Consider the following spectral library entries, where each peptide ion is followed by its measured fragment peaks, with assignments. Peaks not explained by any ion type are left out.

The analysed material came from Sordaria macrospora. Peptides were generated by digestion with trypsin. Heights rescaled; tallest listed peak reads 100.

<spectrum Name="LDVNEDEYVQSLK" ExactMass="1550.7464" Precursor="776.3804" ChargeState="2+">
<mzs>129.10 130.09 147.11 201.12 214.12 216.10 226.08 229.12 244.09 245.08 260.20 328.19 329.14 343.16 347.23 359.12 408.14 425.20 442.23 457.28 458.19 458.26 475.29 488.16 554.24 571.27 574.36 737.42 848.45 866.46 963.47 981.49 1092.51 1110.53 1224.57 1323.64 1421.65 1438.66</mzs>
<intensities>6 6 16 21 18 7 3 57 15 3 8 9 4 7 34 3 6 3 7 11 5 15 39 8 4 3 34 45 7 35 4 89 14 59 100 17 3 15</intensities>
<assignment>"y1-H2O" "y1-NH3" "y1" "a2" "internal VN" "internal QS" "internal NE-H2O" "b2" "internal NE" "internal ED" "y2" "b3" "internal DVN" "internal VNE" "y3" "internal NED" "internal DEY" "b4-NH3" "b4" "y4-H2O" "internal DVNE" "y4-NH3" "y4" "internal NEDE" "b5-NH3" "b5" "y5" "y6" "y7-H2O" "y7" "y8-H2O" "y8" "y9-H2O" "y9" "y10" "y11" "y12-NH3" "y12"</assignment>
</spectrum>
Probability: 99%

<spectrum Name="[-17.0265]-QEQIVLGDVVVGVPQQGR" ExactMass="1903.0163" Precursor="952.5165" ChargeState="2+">
<mzs>175.12 232.14 341.14 360.20 369.14 371.19 385.21 454.23 482.22 553.30 568.29 581.29 585.31 684.38 694.38 741.40 751.40 840.47 866.43 939.54 965.49 1038.61 1064.56 1153.63 1210.65 1323.74 1422.80</mzs>
<intensities>2 3 1 1 47 1 3 23 67 6 6 79 100 12 32 58 7 36 12 31 10 15 6 12 55 37 10</intensities>
<assignment>"y1" "y2" "a3" "y3" "b3" "internal EQI" "internal VLGD" "a4" "b4" "a5" "y5-NH3" "b5" "y5" "y6" "b6" "y7" "b7" "y8" "b8" "y9" "b9" "y10" "b10" "y11" "y12" "y13" "y14"</assignment>
</spectrum>
Probability: 99%